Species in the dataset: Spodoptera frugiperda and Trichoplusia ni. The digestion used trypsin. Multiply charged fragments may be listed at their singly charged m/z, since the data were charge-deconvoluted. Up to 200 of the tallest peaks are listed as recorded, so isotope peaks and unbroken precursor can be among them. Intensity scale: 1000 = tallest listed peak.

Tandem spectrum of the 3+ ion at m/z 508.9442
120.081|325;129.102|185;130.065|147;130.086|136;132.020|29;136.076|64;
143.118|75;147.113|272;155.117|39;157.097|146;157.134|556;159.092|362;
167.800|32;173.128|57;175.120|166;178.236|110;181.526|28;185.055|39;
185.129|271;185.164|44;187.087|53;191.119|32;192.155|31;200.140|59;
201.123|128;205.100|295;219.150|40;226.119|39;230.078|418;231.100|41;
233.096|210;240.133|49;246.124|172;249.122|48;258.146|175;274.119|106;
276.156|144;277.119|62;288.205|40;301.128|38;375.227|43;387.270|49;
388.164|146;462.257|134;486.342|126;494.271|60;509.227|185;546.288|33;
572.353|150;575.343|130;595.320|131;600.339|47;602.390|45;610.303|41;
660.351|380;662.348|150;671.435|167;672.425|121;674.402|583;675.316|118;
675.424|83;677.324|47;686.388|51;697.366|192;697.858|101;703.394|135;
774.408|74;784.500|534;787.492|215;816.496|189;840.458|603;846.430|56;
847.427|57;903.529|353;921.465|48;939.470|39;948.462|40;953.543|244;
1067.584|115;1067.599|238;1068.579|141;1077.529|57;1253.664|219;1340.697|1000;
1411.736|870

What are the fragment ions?
147.11	y1
276.16	y2
375.23	y3
462.26	y4
575.34	y5
703.39	y6
840.46	y7
953.54	y8
1067.58	y9
1253.66	y10
1340.70	y11
1411.74	y12
185.13	b2
129.10	y1-H2O
130.09	y1-NH3
258.15	y2-H2O
697.37	y12-H2O^2
697.86	y12-NH3^2
157.13	a2
173.13	internal-LS-CO
201.12	internal-LS
246.12	internal-SW-CO
274.12	internal-SW
301.13	internal-WN
388.16	internal-SWN
159.09	immonium W
1068.58	y9 13C

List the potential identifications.
LASWNLHQLSVEK [99%]